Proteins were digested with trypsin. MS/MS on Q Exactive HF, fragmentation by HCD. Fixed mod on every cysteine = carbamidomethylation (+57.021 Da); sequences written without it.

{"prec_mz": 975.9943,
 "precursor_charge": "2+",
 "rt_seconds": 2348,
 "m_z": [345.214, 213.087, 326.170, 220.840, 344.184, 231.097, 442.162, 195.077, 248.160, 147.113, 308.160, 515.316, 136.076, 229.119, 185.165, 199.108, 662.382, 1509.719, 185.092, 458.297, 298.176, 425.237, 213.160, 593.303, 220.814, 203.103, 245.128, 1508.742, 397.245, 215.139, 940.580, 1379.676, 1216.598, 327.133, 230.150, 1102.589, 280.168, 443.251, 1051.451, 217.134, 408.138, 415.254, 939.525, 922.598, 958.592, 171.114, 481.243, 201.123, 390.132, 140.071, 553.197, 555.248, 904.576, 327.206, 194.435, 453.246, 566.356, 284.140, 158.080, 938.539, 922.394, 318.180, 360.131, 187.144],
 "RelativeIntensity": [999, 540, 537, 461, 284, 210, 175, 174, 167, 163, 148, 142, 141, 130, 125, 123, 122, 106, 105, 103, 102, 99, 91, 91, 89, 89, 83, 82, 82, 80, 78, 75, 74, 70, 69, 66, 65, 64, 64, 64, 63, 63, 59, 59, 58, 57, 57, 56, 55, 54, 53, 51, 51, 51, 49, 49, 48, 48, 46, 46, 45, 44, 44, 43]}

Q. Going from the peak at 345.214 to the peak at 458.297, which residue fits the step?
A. Spacing 113.083 -> leucine or isoleucine (L/I), residue mass 113.084.

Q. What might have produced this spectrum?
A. ETLVEYDYYLFGIPTK [high]

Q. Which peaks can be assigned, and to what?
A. 147.11 y1, 248.16 y2, 345.21 y3, 458.30 y4, 515.32 y5, 662.38 y6, 938.54 y8, 1379.68 y11, 1508.74 y12, 231.10 b2, 344.18 b3, 443.25 b4, 230.15 y2-H2O, 327.21 y3-H2O, 213.09 b2-H2O, 326.17 b3-H2O, 425.24 b4-H2O, 203.10 a2, 415.25 a4, 171.11 int. GI, 185.17 int. LV-CO, 187.14 int. TL-CO, 199.11 int. PT, 201.12 int. VE-CO, 213.16 int. LV, 215.14 int. TL, 229.12 int. VE, 318.18 int. LFG, 327.13 int. YY, 390.13 int. EYD-H2O, 408.14 int. EYD, 442.16 int. YDY, 481.24 int. YLFG, 555.25 int. DYYL, 136.08 Y immonium

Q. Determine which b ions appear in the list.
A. b2, b3 and b4.